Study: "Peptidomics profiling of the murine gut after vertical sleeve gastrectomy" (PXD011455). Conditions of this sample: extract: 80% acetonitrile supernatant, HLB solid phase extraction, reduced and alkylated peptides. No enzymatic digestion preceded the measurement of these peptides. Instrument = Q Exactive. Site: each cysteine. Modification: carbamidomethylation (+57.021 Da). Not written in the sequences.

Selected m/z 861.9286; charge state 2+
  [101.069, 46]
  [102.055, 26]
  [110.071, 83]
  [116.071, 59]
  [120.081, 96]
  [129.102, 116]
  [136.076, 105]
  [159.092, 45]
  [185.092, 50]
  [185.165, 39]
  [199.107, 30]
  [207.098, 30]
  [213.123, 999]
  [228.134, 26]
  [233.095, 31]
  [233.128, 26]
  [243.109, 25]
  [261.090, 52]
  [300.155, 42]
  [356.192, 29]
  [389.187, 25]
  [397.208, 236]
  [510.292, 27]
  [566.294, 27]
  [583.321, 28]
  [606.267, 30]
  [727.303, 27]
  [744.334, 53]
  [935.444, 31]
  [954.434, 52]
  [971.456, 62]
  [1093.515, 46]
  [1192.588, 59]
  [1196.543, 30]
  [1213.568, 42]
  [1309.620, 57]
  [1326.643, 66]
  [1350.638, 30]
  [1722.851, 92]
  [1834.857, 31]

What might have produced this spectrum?
MEQQNLNLNQIPSPP - 0.99

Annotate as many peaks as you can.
{"y2": 213.123, "y4": 397.208, "parent": 1722.851, "b11": 1326.643, "b8": 971.456, "y1": 116.071, "b11-NH3": 1309.620, "b6": 744.334, "b2": 261.090, "b8-NH3": 954.434, "internal PS": 185.092, "y3": 300.155, "b10": 1213.568, "a2": 233.095, "b10-NH3": 1196.543, "internal QNL": 356.192, "b6-NH3": 727.303, "y5": 510.292, "imm E": 102.055, "internal NL": 228.134, "internal QN": 243.109}

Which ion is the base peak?
The peak at m/z 213.123 belongs to y2, i.e. the last 2 residues (PP), charge 1+.

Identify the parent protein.
Mucin-like protein 3 (Mucl3, Q3TNW5), residues 486 to 500.